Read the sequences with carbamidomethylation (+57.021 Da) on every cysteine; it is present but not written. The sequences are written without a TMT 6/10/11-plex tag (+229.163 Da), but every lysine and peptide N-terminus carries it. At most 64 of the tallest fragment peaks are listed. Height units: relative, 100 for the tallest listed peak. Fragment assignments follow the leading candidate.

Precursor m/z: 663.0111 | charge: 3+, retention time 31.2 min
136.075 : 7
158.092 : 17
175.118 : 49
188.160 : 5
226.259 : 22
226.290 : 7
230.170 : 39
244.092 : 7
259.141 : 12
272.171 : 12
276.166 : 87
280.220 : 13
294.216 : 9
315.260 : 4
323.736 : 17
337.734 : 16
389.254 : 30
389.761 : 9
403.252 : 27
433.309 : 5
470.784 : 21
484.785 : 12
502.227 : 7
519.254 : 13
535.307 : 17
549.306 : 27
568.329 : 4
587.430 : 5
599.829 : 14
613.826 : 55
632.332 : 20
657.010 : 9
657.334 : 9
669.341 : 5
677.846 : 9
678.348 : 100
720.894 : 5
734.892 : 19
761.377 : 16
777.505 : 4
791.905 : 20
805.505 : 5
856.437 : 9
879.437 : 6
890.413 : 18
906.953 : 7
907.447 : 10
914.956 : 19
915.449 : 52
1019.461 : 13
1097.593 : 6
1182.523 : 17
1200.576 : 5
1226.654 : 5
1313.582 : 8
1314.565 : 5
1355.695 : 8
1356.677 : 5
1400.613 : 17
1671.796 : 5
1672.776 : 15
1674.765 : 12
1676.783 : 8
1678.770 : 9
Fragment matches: 136.075: imm Y; 158.092: y1-17; 175.118: y1; 230.170: tag ion; 244.092: int. NE; 259.141: y2-17; 276.166: y2; 294.216: b1^2; 337.734: b2^2; 403.252: b3^2; 484.785: b4^2; 502.227: y4-17; 519.254: y4; 549.306: b5^2; 587.430: b1; 613.826: b6^2; 632.332: y5; 657.010: precursor-18^3; 657.334: precursor-17^3; 669.341: b7-18^2; 678.348: b7^2; 734.892: b8^2; 761.377: y6; 777.505: a3; 791.905: b9^2; 805.505: b3; 856.437: b10^2; 890.413: y7; 906.953: b11^2; 907.447: b11^2+i; 1019.461: y8; 1097.593: b5; 1182.523: y9; 1226.654: b6; 1313.582: y10; 1355.695: b7; 1400.613: y11
Top hit: KSMYEEEINETR, probability 0.99
PTMs: only the fixed ones; Formula: C79[13C]8H141N19[15N]2O29S; Precursor error: -1.0 ppm; Share of listed intensity explained: 68%; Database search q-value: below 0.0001; Source protein: Lamin-B1 (LMNB1, P20700); Residues: 209-220; Neutral mass: 1986.011 Da; Order not shown by the fragments: none

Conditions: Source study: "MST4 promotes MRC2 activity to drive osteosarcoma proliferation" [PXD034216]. The analysed material came from Homo sapiens. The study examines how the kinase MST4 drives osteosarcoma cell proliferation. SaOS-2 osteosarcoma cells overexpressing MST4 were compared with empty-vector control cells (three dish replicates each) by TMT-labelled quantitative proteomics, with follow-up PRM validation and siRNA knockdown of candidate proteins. Experimental condition: strain: SaOS-2; material: osteosarcoma cells; tmt mix: MST4 overexpression and empty vector control, three replicates each. The digestion used trypsin. MS2 spectra: HCD, acquired on Orbitrap Fusion.